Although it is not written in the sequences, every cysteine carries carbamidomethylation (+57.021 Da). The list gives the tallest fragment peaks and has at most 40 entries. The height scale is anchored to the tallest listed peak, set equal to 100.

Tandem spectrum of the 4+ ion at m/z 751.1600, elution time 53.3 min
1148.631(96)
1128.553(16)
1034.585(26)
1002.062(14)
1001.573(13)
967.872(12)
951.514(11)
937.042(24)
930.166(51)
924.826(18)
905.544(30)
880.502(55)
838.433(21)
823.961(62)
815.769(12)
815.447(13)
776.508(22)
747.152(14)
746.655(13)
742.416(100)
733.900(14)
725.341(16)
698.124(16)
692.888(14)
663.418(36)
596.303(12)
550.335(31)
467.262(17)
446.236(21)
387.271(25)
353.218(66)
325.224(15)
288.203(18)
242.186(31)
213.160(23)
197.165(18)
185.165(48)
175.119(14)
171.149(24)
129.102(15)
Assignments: {"y13^2": 823.96, "y14^2": 880.50, "y23^3": 930.17, "a2": 185.17, "y15^2": 937.04, "b2": 213.16, "y4": 446.24, "b10": 1128.55, "y1": 175.12, "y11^2": 692.89, "precursor-17^4": 746.66, "y16^2": 1001.57, "y20^3": 815.45}
Match: VLSEKAQNEEILYVLRHYIQKPSSR via the M+1 peak
Confidence in the match: leaning
Runners-up: VLSEKAQN(deam)EEILYVLRHYIQKPSSR - doubtful

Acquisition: Source organism: Homo sapiens. Protease: trypsin. Note that fragmentation was by HCD.